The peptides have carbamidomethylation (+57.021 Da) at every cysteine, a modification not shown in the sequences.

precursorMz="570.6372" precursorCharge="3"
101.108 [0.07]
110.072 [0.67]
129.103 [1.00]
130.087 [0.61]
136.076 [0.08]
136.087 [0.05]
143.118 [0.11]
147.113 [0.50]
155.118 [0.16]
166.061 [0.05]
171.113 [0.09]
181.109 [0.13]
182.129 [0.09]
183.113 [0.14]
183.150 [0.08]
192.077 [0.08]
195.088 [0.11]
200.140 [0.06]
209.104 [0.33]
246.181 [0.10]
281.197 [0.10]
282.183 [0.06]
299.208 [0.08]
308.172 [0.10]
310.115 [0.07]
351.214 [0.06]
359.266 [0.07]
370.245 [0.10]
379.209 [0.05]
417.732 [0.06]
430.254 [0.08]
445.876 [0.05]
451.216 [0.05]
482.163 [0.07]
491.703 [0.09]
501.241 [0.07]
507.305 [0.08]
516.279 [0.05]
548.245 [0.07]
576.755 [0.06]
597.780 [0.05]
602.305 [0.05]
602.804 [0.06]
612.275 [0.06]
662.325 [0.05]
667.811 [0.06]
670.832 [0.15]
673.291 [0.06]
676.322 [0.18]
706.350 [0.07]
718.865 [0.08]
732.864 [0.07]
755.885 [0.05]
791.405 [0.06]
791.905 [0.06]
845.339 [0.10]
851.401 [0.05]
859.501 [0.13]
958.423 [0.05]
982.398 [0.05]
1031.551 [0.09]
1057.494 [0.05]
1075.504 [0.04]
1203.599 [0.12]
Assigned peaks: 147.113 y1; 246.181 y2; 359.266 y3; 859.501 y7; 430.254 y7 2+; 1031.551 y9; 516.279 y9 2+; 1203.599 y11; 602.305 y11 2+; 670.832 y12 2+; 706.350 y13 2+; 755.885 y14 2+; 791.405 y15 2+; 200.140 b2; 299.208 b3; 370.245 b4; 507.305 b5; 851.401 b9; 676.322 b13 2+; 732.864 b14 2+; 129.103 y1-H2O; 130.087 y1-NH3; 182.129 b2-H2O; 183.113 b2-NH3; 281.197 b3-H2O; 282.183 b3-NH3; 662.325 b7-NH3; 667.811 b13-NH3 2+; 101.108 a1; 143.118 AV-CO internal; 171.113 AV internal; 181.109 AH-CO internal; 195.088 HG internal; 209.104 AH internal; 308.172 VAH internal; 310.115 HGD internal; 379.209 AVAH internal; 501.241 DTQR internal; 110.072 H immonium; 602.804 y11 2+ 13C; 791.905 y15 2+ 13C
Plausible peptides:
1. KAVAHGDGDTQRDLVK - 0.99
Modifications: none | Molecular formula: C71H120N24O25 | Calculated monoisotopic mass: 1708.8856 Da | Cleavages seen: 10 of 15 | Order taken from the database: G6-D7, G8-D9, T10-D13

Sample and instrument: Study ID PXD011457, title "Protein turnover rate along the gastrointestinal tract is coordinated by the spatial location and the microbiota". Species sampled: Mus musculus. The digest was prepared with trypsin. Fragmented by HCD.